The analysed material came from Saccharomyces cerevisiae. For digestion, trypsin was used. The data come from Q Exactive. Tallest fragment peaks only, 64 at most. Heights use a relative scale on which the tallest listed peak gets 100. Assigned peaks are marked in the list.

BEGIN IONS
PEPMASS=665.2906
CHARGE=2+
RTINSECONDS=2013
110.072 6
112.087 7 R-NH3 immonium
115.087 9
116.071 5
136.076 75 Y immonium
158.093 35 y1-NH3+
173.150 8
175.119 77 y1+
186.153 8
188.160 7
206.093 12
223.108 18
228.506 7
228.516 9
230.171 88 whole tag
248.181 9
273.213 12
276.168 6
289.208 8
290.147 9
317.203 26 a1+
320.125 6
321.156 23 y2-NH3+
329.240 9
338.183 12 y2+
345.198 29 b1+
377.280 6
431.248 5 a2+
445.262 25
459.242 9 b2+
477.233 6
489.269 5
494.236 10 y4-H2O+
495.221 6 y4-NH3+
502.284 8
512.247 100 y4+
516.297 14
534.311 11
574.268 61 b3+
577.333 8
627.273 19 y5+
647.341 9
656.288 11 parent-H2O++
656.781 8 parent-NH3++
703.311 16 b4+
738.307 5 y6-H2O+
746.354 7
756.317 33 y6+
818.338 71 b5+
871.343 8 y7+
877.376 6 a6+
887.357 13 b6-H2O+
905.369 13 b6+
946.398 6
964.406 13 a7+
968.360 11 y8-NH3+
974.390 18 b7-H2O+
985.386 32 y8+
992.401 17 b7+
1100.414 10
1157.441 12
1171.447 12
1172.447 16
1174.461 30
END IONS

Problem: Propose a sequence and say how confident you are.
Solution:
1. (tmt)-DNDEDSSYR (99%)